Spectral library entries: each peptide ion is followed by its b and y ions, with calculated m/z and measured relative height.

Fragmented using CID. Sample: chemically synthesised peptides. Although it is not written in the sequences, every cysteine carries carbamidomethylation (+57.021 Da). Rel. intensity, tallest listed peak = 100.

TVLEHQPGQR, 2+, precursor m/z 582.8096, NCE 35
(175.12 2) <y_1>
(201.12 8) <b_2>
(293.16 1) <y_5^2>
(303.18 1) <y_2>
(314.21 5) <b_3>
(360.20 4) <y_3>
(361.69 24) <y_6^2>
(403.21 1) <b_7^2>
(426.21 6) <y_7^2>
(443.25 4) <b_4>
(457.25 100) <y_4>
(482.75 75) <y_8^2>
(532.29 7) <y_9^2>
(580.31 1) <b_5>
(585.31 2) <y_5>
(708.37 46) <b_6>
(722.37 48) <y_6>
(805.42 1) <b_7>
(851.41 21) <y_7>
(862.44 1) <b_8>
(964.50 20) <y_8>
(990.50 4) <b_9>
(1063.56 1) <y_9>

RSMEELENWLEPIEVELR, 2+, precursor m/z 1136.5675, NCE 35
(375.18 4) <b_3>
(417.25 3) <y_3>
(504.22 16) <b_4>
(516.31 16) <y_4>
(633.27 18) <b_5>
(645.36 6) <y_5>
(709.32 6) <b_11^2>
(746.35 7) <b_6>
(758.44 3) <y_6>
(763.90 1) <y_12^2>
(820.44 8) <y_13^2>
(855.49 98) <y_7>
(875.39 39) <b_7>
(878.91 2) <b_14^2>
(884.96 3) <y_14^2>
(928.45 6) <b_15^2>
(984.54 16) <y_8>
(989.44 12) <b_8>
(992.97 14) <b_16^2>
(1015.00 5) <y_16^2>
(1049.51 3) <b_17^2>
(1058.52 6) <y_17^2>
(1097.62 24) <y_9>
(1175.52 9) <b_9>
(1283.70 19) <y_10>
(1288.60 23) <b_10>
(1397.74 45) <y_11>
(1417.64 100) <b_11>
(1526.78 5) <y_12>
(1627.78 11) <b_13>
(1639.87 26) <y_13>
(1756.82 22) <b_14>
(1768.91 16) <y_14>
(1855.89 5) <b_15>
(1897.95 1) <y_15>
(1984.93 21) <b_16>

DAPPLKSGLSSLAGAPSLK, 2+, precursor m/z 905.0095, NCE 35
(260.20 1) <y_2>
(284.12 1) <b_3>
(347.23 1) <y_3>
(381.18 1) <b_4>
(422.25 1) <y_9^2>
(440.25 1) <b_9^2>
(444.28 10) <y_4>
(494.26 1) <b_5>
(515.32 1) <y_5>
(527.28 1) <b_11^2>
(572.34 4) <y_6>
(594.34 1) <y_13^2>
(619.34 1) <b_13^2>
(622.36 1) <b_6>
(643.38 4) <y_7>
(647.85 1) <b_14^2>
(658.38 1) <y_14^2>
(683.37 1) <b_15^2>
(709.39 2) <b_7>
(756.46 2) <y_8>
(763.45 4) <y_16^2>
(766.41 1) <b_8>
(775.41 1) <b_17^2>
(811.98 100) <y_17^2>
(843.49 2) <y_9>
(847.50 72) <y_18^2>
(879.49 1) <b_9>
(930.53 4) <y_10>
(966.53 1) <b_10>
(1043.61 2) <y_11>
(1053.56 1) <b_11>
(1100.63 7) <y_12>
(1166.64 1) <b_12>
(1187.66 17) <y_13>
(1237.68 2) <b_13>
(1294.70 1) <b_14>
(1315.76 4) <y_14>
(1365.74 6) <b_15>
(1428.84 1) <y_15>
(1462.79 1) <b_16>
(1525.89 4) <y_16>
(1549.82 1) <b_17>
(1622.95 1) <y_17>
(1662.91 1) <b_18>

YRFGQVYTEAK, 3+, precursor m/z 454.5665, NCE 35
(147.11 2) <y_1>
(174.10 1) <y_3^2>
(218.15 17) <y_2>
(224.62 2) <y_4^2>
(234.12 1) <b_3^2>
(262.63 1) <b_4^2>
(306.16 38) <y_5^2>
(320.17 7) <b_2>
(326.66 29) <b_5^2>
(347.19 7) <y_3>
(355.69 13) <y_6^2>
(376.20 57) <b_6^2>
(448.23 32) <y_8^2>
(448.24 32) <y_4>
(457.73 1) <b_7^2>
(467.24 1) <b_3>
(508.25 2) <b_8^2>
(521.76 5) <y_9^2>
(524.26 3) <b_4>
(572.77 7) <b_9^2>
(599.81 3) <y_10^2>
(608.29 9) <b_10^2>
(611.30 100) <y_5>
(652.32 29) <b_5>
(710.37 23) <y_6>
(751.39 21) <b_6>
(838.43 1) <y_7>
(895.45 1) <y_8>
(914.45 1) <b_7>
(1042.52 1) <y_9>

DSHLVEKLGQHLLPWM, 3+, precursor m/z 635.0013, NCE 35
(203.07 1) <b_2>
(336.14 4) <y_2>
(340.13 2) <b_3>
(341.16 1) <b_6^2>
(405.21 1) <b_7^2>
(433.19 45) <y_3>
(453.21 4) <b_4>
(461.75 1) <b_8^2>
(462.74 1) <y_7^2>
(490.26 1) <b_9^2>
(491.25 1) <y_8^2>
(546.27 3) <y_4>
(547.79 3) <y_9^2>
(552.28 5) <b_5>
(554.29 1) <b_10^2>
(622.82 2) <b_11^2>
(659.36 1) <y_5>
(676.36 1) <y_11^2>
(679.36 13) <b_12^2>
(681.32 2) <b_6>
(725.90 2) <y_12^2>
(735.91 100) <b_13^2>
(782.44 3) <y_13^2>
(784.43 15) <b_14^2>
(796.42 1) <y_6>
(809.42 1) <b_7>
(850.97 1) <y_14^2>
(877.47 91) <b_15^2>
(894.48 1) <y_15^2>
(922.50 1) <b_8>
(924.48 1) <y_7>
(979.52 1) <b_9>
(981.50 1) <y_8>
(1094.58 1) <y_9>
(1107.58 1) <b_10>
(1244.64 1) <b_11>
(1357.72 1) <b_12>
(1470.81 1) <b_13>

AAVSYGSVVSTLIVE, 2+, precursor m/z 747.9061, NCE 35
(242.15 4) <b_3>
(247.13 27) <y_2>
(329.18 6) <b_4>
(360.21 9) <y_3>
(473.30 7) <y_4>
(492.25 9) <b_5>
(549.27 4) <b_6>
(574.34 12) <y_5>
(636.30 16) <b_7>
(661.38 71) <y_6>
(735.37 17) <b_8>
(760.45 26) <y_7>
(834.44 74) <b_9>
(859.51 18) <y_8>
(921.47 9) <b_10>
(946.55 4) <y_9>
(1003.57 13) <y_10>
(1022.52 5) <b_11>
(1135.60 17) <b_12>
(1166.63 11) <y_11>
(1248.68 100) <b_13>
(1253.66 20) <y_12>
(1347.75 38) <b_14>
(1352.73 1) <y_13>

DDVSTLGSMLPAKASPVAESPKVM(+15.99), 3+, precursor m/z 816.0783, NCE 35
(265.12 3) <y_2>
(289.15 1) <y_5^2>
(330.13 4) <b_3>
(389.19 1) <y_7^2>
(393.22 2) <y_3>
(417.16 4) <b_4>
(487.25 62) <y_9^2>
(490.27 24) <y_4>
(518.21 3) <b_5>
(530.77 8) <y_10^2>
(566.29 3) <y_11^2>
(577.30 35) <y_5>
(630.34 7) <y_12^2>
(631.29 15) <b_6>
(658.33 6) <b_13^2>
(665.86 7) <y_13^2>
(688.31 18) <b_7>
(693.85 16) <b_14^2>
(706.34 100) <y_6>
(714.38 95) <y_14^2>
(737.37 50) <b_15^2>
(770.92 27) <y_15^2>
(775.35 10) <b_8>
(777.38 80) <y_7>
(785.89 9) <b_16^2>
(835.43 12) <b_17^2>
(836.44 23) <y_16^2>
(870.95 24) <b_18^2>
(876.45 9) <y_8>
(879.96 30) <y_17^2>
(906.39 11) <b_9>
(908.47 100) <y_18^2>
(935.47 36) <b_19^2>
(965.01 11) <y_19^2>
(973.50 71) <y_9>
(978.98 45) <b_20^2>
(1015.54 13) <y_20^2>
(1019.47 28) <b_10>
(1027.51 3) <b_21^2>
(1059.05 34) <y_21^2>
(1060.53 22) <y_10>
(1091.56 8) <b_22^2>
(1108.59 3) <y_22^2>
(1116.52 6) <b_11>
(1131.57 7) <y_11>
(1141.09 45) <b_23^2>
(1187.56 3) <b_12>
(1259.67 1) <y_12>
(1315.66 2) <b_13>
(1330.70 1) <y_13>
(1386.69 5) <b_14>
(1473.73 23) <b_15>
(1669.85 1) <b_17>